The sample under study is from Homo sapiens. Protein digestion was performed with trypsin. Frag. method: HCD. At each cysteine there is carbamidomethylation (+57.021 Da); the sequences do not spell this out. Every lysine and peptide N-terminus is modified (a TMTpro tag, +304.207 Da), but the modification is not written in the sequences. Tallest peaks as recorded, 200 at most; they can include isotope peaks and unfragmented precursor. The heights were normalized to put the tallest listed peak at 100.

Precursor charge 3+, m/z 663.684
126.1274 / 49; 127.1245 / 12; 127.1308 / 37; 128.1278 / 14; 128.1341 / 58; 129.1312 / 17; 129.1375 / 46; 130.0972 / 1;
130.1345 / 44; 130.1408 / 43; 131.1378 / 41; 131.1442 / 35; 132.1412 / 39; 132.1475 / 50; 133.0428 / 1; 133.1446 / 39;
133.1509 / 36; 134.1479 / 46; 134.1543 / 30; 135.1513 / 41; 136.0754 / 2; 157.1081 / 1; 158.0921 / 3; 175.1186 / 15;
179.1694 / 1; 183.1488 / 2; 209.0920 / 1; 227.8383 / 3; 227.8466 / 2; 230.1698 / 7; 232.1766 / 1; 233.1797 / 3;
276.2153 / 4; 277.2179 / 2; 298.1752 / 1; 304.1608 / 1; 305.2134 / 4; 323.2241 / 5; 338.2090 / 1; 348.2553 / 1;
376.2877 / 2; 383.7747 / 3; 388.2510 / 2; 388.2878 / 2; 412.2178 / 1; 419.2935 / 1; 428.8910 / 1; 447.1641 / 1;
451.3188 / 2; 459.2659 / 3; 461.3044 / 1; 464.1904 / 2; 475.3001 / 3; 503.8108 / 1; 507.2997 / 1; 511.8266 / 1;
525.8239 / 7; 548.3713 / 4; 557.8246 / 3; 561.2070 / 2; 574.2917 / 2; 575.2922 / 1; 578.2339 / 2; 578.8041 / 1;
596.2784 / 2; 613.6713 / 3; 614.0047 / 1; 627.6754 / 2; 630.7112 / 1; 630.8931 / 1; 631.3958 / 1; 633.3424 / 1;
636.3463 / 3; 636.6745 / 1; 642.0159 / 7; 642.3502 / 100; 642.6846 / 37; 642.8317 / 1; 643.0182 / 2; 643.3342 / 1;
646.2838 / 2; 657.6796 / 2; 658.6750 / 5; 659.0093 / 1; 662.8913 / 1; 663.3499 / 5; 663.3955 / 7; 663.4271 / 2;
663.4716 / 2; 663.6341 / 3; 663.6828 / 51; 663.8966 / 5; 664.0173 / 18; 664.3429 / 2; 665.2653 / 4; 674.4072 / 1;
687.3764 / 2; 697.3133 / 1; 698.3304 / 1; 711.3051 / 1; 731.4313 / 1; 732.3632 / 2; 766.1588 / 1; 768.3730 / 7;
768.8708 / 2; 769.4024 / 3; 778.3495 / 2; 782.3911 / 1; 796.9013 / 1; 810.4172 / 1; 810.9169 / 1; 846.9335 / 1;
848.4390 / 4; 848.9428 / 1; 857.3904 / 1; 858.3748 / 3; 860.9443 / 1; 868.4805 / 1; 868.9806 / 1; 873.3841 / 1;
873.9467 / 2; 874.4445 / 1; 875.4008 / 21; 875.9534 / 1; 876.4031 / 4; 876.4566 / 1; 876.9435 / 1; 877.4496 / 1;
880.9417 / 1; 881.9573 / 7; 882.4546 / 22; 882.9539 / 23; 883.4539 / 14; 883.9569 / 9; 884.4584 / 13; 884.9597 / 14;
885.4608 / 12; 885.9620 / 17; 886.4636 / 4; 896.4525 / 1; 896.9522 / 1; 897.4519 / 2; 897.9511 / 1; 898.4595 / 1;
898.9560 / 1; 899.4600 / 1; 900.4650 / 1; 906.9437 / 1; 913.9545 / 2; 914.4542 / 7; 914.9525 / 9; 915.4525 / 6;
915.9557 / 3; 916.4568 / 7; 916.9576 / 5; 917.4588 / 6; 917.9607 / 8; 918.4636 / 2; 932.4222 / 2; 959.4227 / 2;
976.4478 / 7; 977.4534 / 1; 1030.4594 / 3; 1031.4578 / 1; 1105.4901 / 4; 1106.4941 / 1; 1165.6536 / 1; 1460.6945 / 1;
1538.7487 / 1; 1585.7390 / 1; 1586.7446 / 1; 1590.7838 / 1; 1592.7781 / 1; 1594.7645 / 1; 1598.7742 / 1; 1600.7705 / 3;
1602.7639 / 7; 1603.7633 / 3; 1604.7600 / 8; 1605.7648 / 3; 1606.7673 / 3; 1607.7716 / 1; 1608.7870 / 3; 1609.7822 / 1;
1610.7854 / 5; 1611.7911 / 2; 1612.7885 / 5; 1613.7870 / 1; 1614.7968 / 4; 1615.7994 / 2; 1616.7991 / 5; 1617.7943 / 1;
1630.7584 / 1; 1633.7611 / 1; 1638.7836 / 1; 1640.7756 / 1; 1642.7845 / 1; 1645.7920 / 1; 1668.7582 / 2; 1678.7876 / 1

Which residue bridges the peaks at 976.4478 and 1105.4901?
The interval measures 129.0423 and matches glutamate (E), residue mass 129.0426.

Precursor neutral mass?
1988.030 Da = 3 × (m/z − 1.00728).

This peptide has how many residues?
The peptide has 11 residues.

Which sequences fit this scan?
M[Oxidation]KETPLSNCER
Estimated confidence: 99%

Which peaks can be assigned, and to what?
126.1274	reporter
127.1245	reporter
127.1308	reporter
128.1278	reporter
128.1341	reporter
129.1312	reporter
129.1375	reporter
130.1345	reporter
130.1408	reporter
131.1378	reporter
131.1442	reporter
132.1412	reporter
132.1475	reporter
133.0428	C(cam) immonium
133.1446	reporter
133.1509	reporter
134.1479	reporter
134.1543	reporter
135.1513	reporter
157.1081	y1-H2O
158.0921	y1-NH3
175.1186	y1
304.1608	y2
305.2134	whole tag
447.1641	y3-NH3
464.1904	y3
507.2997	b3++
557.8246	b4++
561.2070	y4-NH3
578.2339	y4
642.3502	precursor-CH4SO+++
642.6846	precursor-CH4SO+++ isotope
643.0182	precursor-CH4SO+++ 2nd isotope
657.6796	precursor-H2O+++
663.6828	precursor+++
664.0173	precursor+++ isotope
769.4024	y10++
778.3495	y6
857.3904	y7-H2O
858.3748	y7-NH3
875.4008	y7
876.4031	y7 isotope
959.4227	y8-NH3
976.4478	y8
977.4534	y8 isotope
1105.4901	y9
1106.4941	y9 isotope

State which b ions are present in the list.
b3 and b4.

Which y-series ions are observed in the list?
y1, y2, y3, y4, y6, y7, y8, y9 and y10.

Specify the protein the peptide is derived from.
Exosome complex component RRP45 (EXOSC9, Q06265), residues 1 to 11.